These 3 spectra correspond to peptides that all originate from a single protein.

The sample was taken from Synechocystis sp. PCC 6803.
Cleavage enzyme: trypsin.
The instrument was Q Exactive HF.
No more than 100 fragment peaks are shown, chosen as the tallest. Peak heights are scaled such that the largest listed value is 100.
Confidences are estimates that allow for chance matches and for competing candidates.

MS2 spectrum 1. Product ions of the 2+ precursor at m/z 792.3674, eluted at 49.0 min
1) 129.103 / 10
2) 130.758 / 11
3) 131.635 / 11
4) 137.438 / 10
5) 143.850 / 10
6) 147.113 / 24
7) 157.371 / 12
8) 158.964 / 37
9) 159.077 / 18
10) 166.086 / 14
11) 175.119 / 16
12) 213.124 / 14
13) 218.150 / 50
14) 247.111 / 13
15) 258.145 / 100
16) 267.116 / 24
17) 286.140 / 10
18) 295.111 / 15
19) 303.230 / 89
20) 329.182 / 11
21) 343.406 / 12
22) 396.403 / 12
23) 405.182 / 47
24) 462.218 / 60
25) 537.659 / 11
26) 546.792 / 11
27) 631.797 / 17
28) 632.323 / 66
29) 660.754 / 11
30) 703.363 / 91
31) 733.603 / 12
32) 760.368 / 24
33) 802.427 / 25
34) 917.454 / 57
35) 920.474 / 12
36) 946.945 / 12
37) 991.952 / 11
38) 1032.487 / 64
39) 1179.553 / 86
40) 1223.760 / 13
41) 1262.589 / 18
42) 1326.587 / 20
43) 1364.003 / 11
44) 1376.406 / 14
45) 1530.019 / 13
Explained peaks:
147.113: y_1
218.150: y_2
462.218: y_4
632.323: y_6
703.363: y_7
802.427: y_8
917.454: y_9
1032.487: y_10
1179.553: y_11
1326.587: y_12
159.077: b_2
258.145: b_3
405.182: b_4
129.103: y_1-H2O
329.182: y_3-H2O
1262.589: y_12-CH4SO
760.368: prec-CH4SO^2
247.111: int VM[+15.9949]
267.116: int M[+15.9949]F-CO
286.140: int DVA
295.111: int M[+15.9949]F
Sequence: TGVM[+15.9949]FDDVAGIDEAK (almost certain, 99%)

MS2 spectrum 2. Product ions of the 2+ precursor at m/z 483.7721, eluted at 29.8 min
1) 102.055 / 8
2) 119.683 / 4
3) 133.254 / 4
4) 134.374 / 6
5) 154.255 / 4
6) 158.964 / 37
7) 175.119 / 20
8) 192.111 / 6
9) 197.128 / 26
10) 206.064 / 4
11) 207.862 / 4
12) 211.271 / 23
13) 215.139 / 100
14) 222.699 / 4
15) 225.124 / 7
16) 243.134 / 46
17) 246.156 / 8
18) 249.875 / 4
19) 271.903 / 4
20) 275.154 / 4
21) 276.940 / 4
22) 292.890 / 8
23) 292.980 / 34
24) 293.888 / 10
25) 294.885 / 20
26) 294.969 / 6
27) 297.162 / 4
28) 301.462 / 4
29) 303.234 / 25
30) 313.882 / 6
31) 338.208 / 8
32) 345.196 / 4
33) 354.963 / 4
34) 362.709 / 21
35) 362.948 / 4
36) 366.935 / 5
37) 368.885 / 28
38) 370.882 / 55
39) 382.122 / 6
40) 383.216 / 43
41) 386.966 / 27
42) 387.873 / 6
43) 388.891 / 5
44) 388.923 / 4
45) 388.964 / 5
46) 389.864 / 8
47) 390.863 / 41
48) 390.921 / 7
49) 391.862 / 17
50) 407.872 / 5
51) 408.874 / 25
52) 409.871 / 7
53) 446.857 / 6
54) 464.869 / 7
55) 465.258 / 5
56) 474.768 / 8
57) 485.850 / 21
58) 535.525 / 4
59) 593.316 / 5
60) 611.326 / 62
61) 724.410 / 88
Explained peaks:
175.119: y_1
246.156: y_2
383.216: y_3
611.326: y_5
724.410: y_6
362.709: y_6^2
243.134: b_2
465.258: y_4-NH3
593.316: y_5-H2O
297.162: y_5-H2O^2
225.124: b_2-H2O
338.208: b_3-H2O
102.055: a_1
215.139: a_2
474.768: prec-H2O^2
Sequence: EILEVHAR (highly likely, 95%)

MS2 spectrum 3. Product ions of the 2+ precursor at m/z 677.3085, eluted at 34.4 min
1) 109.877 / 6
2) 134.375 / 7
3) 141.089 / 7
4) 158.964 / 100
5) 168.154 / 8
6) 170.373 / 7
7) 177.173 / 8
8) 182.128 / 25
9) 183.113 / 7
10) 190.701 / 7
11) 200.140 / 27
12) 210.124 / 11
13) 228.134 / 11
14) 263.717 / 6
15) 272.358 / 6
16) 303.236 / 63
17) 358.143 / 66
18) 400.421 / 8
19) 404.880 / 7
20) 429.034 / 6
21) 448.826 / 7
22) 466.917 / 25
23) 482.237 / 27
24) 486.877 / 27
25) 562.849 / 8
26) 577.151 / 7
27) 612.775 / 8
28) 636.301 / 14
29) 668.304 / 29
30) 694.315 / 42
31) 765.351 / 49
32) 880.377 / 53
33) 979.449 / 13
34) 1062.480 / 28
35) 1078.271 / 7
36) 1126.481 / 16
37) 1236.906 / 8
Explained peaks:
482.237: y_4
694.315: y_6
765.351: y_7
880.377: y_8
979.449: y_9
1126.481: y_10
228.134: b_2
1062.480: y_10-CH4SO
210.124: b_2-H2O
358.143: b_3-NH3
200.140: a_2
668.304: prec-H2O^2
Sequence: QVM[+15.9949]VDAPDYSGR (almost certain, 99%)

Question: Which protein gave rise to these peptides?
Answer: ATP-dependent zinc metalloprotease FtsH 2 (ftsH2, Q55700).

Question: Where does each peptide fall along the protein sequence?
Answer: TGVMFDDVAGIDEAK (167-181), QVMVDAPDYSGR (336-347), EILEVHAR (349-356).

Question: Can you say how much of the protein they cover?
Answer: 35 of its 627 residues (6%).